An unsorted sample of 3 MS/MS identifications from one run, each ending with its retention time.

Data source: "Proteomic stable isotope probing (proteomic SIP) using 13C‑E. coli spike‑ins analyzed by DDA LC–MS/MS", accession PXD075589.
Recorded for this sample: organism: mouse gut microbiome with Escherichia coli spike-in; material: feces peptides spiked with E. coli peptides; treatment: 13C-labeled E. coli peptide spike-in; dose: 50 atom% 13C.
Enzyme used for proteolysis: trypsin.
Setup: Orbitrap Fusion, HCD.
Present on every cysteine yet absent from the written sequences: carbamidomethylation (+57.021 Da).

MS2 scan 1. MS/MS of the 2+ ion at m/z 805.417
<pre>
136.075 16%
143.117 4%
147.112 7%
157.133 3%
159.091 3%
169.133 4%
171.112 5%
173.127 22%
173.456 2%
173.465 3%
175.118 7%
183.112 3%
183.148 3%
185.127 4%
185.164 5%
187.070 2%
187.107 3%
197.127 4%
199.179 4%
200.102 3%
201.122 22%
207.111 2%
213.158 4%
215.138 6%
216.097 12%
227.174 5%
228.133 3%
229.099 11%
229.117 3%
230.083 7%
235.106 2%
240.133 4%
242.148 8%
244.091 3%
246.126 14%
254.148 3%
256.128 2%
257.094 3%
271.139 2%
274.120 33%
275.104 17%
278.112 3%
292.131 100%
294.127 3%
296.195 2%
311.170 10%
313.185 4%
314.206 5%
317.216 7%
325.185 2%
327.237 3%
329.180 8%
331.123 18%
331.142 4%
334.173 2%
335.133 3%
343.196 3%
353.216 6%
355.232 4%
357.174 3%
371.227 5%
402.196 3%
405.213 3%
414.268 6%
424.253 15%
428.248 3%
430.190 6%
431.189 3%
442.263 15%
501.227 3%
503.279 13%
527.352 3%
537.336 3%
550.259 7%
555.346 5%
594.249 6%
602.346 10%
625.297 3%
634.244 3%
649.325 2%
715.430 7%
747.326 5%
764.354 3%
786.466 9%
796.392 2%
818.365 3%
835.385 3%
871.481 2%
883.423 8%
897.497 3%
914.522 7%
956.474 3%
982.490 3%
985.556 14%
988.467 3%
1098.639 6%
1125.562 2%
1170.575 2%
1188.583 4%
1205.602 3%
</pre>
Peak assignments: imm Y 136.075; a2 173.127; b2-H2O 183.112; b2 201.122; internal IGA 242.148; y2-H2O 274.120; y2 292.131; b3-H2O 296.195; internal ITN-H2O 311.170; b3 314.206; internal ITN 329.180; internal GIC 331.142; internal YGI 334.173; internal NYG 335.133; internal GAIT 343.196; b4-H2O 353.216; internal IIGA 355.232; b4 371.227; y3 405.213; a5 414.268; b5-H2O 424.253; internal TNTN 431.189; b5 442.263; a6 527.352; b6-H2O 537.336; b6 555.346; y5 625.297; b9 871.481; b12-NH3 1188.583; b12 1205.602
Call: SIIGAITNTNYGICL
How sure: almost certain, 99%
Eluted at 76.9 min

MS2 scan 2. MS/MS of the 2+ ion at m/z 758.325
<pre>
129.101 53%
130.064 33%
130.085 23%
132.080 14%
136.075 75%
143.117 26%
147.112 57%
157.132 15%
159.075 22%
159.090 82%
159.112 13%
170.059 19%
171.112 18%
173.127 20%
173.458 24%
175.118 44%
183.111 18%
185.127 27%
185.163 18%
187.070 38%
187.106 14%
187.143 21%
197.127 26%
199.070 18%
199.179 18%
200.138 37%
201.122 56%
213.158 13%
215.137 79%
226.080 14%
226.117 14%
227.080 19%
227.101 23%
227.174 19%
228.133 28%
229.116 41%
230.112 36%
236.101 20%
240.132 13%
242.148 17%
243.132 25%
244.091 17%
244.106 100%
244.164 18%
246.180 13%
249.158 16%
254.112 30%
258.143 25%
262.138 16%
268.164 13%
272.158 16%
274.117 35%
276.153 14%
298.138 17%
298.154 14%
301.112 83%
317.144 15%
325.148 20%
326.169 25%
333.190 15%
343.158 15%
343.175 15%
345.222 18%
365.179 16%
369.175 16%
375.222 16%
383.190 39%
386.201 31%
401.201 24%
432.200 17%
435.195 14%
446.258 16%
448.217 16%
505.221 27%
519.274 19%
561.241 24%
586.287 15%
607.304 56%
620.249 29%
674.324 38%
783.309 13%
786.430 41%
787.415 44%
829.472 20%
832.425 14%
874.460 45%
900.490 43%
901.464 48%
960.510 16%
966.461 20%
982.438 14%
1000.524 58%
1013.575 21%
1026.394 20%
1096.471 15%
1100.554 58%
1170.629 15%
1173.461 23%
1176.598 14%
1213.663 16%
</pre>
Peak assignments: y1-H2O 129.101; y1-NH3 130.085; imm Y 136.075; y1 147.112; imm W 159.090; b2 244.106; y2-H2O 258.143; y2 276.153; b3 343.175; y4 505.221; y5 620.249; y6 783.309; y8 1026.394; y9 1173.461
Call: WGVFNEYN(deam)NDEK
How sure: highly likely, 95%
Eluted at 47.4 min

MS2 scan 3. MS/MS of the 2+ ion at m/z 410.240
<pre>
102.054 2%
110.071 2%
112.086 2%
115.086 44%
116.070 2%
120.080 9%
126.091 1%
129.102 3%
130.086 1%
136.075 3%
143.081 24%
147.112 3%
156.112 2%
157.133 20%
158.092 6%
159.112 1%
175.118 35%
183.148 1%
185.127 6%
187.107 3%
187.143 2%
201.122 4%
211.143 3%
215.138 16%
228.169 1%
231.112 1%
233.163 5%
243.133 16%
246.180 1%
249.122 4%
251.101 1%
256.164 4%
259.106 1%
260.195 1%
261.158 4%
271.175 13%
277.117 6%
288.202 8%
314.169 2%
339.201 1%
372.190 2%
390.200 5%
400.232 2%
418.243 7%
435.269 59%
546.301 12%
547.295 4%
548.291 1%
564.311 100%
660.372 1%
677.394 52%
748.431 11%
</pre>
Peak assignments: imm E 102.054; imm R-NH3 112.086; a2 115.086; imm F 120.080; b2 143.081; internal AI-CO 157.133; y1-NH3 158.092; y1 175.118; internal AI 185.127; internal IE-CO 215.138; a3 228.169; internal FL-CO 233.163; internal IE 243.133; internal EF-CO 249.122; b3 256.164; internal EF-H2O 259.106; internal FL 261.158; y2-NH3 271.175; internal EF 277.117; y2 288.202; internal AIE 314.169; y5²⁺ 339.201; internal IEF-H2O 372.190; internal IEF 390.200; y3-NH3 418.243; y3 435.269; y4-H2O 546.301; y4 564.311; y5-NH3 660.372; y5 677.394; y6 748.431
Call: AAIEFLR
How sure: almost certain, 98%
Eluted at 36.0 min